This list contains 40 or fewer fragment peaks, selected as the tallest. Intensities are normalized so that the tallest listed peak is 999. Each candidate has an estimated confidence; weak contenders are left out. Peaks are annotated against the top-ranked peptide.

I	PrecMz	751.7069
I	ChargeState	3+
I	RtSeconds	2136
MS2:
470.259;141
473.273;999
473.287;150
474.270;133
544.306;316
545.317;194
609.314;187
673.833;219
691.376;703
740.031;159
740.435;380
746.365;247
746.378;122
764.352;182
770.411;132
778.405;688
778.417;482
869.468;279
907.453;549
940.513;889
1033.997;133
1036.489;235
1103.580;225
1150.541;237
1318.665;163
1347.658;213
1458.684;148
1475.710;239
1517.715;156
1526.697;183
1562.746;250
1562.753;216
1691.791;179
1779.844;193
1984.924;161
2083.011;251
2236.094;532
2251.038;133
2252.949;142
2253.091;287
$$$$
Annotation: 473.273 = y4, 544.306 = y5, 691.376 = y6, 778.405 = y7, 907.453 = y8, 1036.489 = y9, 1150.541 = y10, 2083.011 = y18, 740.435 = b7, 869.468 = b8, 940.513 = b9, 1103.580 = b10, 609.314 = b11++, 673.833 = b12++, 1475.710 = b13, 1562.746 = b14, 1458.684 = b13-NH3, 1691.791 = b15-H2O
ID: GIVDKNIEAYNEESFAPQTK
Certainty: very high, 99%
Modifications: none
Molecular formula: C99H153N25O35
Precursor error: +1.2 ppm
Species: Chryseobacterium nematophagum

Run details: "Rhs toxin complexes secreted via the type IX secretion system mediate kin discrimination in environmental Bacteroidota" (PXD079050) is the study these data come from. In terms of species, the sample is from Chryseobacterium nematophagum. Sample conditions: material: culture supernatant (secreted proteins); genotype: wild type; time: overnight culture; extract: TCA precipitation. enzyme=trypsin. The mass spectrometer was timsTOF HT.